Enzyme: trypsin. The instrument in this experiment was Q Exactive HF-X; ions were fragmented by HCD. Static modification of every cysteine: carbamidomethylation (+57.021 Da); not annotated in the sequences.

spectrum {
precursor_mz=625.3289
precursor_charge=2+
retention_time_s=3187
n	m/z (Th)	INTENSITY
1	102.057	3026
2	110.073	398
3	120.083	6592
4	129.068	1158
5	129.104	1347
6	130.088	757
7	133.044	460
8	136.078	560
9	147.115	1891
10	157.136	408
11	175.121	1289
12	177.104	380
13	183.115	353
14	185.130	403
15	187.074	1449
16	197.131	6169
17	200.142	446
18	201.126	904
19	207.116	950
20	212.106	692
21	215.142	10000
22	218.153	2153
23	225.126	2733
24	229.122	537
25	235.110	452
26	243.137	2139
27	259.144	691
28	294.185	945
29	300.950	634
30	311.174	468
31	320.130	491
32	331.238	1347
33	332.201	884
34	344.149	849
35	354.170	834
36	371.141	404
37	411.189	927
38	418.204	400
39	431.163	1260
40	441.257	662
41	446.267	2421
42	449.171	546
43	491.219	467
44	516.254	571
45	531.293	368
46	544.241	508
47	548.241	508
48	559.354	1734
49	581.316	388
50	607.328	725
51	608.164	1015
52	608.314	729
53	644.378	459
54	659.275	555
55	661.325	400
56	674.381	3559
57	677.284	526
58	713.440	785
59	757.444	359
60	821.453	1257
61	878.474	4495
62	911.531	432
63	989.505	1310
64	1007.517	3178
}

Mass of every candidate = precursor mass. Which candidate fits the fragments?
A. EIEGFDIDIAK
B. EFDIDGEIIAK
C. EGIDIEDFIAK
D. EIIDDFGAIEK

It's A: EIEGFDIDIAK. Matched b and y ion counts: 10 for A, 4 for B, 4 for C and 3 for D.

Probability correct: 0.99
Ion assignments: a1 = 102.057, immonium F = 120.083, y1-18 = 129.104, y1-17 = 130.088, y1 = 147.115, internal IA-28 = 157.136, internal IA = 185.130, internal EG = 187.074, y2-18 = 200.142, y2-17 = 201.126, a2 = 215.142, y2 = 218.153, b2-18 = 225.126, internal DI = 229.122, b2 = 243.137, internal GFD = 320.130, y3 = 331.238, internal DID = 344.149, b3-18 = 354.170, b4-18 = 411.189, y4 = 446.267, internal EGFD = 449.171, internal FDID = 491.219, y5 = 559.354, y6 = 674.381, y7 = 821.453, y8 = 878.474, y9-18 = 989.505, y9 = 1007.517